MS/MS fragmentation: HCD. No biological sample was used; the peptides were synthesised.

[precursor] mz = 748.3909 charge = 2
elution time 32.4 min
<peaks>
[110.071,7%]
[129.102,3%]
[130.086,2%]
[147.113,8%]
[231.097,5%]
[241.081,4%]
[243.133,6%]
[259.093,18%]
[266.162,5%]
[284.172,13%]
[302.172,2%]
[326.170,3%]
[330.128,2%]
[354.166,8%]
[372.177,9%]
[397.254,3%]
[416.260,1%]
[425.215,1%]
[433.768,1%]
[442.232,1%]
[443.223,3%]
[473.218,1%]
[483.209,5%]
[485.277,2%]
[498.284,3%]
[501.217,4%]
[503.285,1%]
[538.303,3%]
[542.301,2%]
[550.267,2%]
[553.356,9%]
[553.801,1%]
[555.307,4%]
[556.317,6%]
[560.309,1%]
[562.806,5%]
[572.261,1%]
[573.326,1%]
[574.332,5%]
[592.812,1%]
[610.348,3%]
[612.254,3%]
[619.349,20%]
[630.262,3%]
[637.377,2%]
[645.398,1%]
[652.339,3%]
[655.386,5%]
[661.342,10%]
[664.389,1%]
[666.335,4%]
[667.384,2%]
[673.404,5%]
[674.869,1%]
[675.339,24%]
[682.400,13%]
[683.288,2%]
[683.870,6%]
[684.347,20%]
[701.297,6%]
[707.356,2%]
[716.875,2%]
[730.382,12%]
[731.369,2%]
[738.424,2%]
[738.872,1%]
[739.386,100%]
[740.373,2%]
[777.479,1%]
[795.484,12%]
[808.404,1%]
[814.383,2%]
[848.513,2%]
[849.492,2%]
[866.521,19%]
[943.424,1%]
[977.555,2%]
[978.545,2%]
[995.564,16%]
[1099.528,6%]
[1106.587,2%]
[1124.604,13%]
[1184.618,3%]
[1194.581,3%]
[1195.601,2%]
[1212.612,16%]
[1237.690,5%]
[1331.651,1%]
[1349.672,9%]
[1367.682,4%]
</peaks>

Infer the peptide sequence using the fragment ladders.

The precursor at m/z 748.3909 with charge 2+ has a neutral mass of 1494.767 Da.

Reading from the C-terminal end, the y series starts at water plus a proton (19.018):
y1 147.113: +128.095 = K
y2 284.172: +137.059 = H
y3 397.254: +113.082 = L/I
y4 553.356: +156.102 = R
y5 682.400: +129.044 = E
y6 795.484: +113.084 = L/I
y7 866.521: +71.037 = A
y8 995.564: +129.043 = E
y9 1124.604: +129.040 = E
y10 1237.690: +113.086 = L/I
Final y -> MH+: 258.08 = tentatively E + E

Series: b; read from: N-terminus; start: a proton (1.007):
b2 259.093: +258.086 = tentatively E + E
b3 372.177: +113.084 = L/I
b4 501.217: +129.040 = E
b5 630.262: +129.045 = E
b6 701.297: +71.035 = A
b7 814.383: +113.086 = L/I
b8 943.424: +129.041 = E
b9 1099.528: +156.104 = R
b10 1212.612: +113.084 = L/I
b11 1349.672: +137.060 = H
MH+ minus water minus the last b ion: 128.09 = K

Reading, N- to C-terminus: [gap 258.086]LEEALERLHK (unresolved stretches are given as masses). I and L are not distinguished.

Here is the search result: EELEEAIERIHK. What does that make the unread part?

EE weighs 258.085, for the gap of 258.086.
Peptide mass: 1494.768 Da (calculated).

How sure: 99%
Ions assigned: 739.386 (precursor-H2O^2), 675.339 (b11^2), 619.349 (y10^2), 866.521 (y7), 259.093 (b2), 995.564 (y8), 1212.612 (b10), 284.172 (y2), 682.400 (y5), 1124.604 (y9), 795.484 (y6), 372.177 (b3), 553.356 (y4), 1349.672 (b11), 354.166 (b3-H2O), 147.113 (y1), 110.071 (imm(H)), 243.133 (internal EL), 1099.528 (b9), 683.870 (y11^2), 701.297 (b6), 266.162 (y2-H2O), 231.097 (a2), 483.209 (b4-H2O), 562.806 (y9^2), 1237.690 (y10), 241.081 (b2-H2O), 666.335 (b11-H2O^2), 501.217 (b4), 610.348 (y10-H2O^2), 1184.618 (a10), 630.262 (b5), 129.102 (y1-H2O), 498.284 (y8^2), 612.254 (b5-H2O), 397.254 (y3), 683.288 (b6-H2O), 550.267 (b9^2), 978.545 (y8-NH3), 977.555 (y8-H2O), 849.492 (y7-NH3), 130.086 (y1-NH3), 814.383 (b7), 330.128 (internal EEA), 848.513 (y7-H2O), 1106.587 (y9-H2O), 1331.651 (b11-H2O), 553.801 (y9-H2O^2), 674.869 (y11-H2O^2), 664.389 (y5-H2O), 433.768 (y7^2), 777.479 (y6-H2O), 943.424 (b8)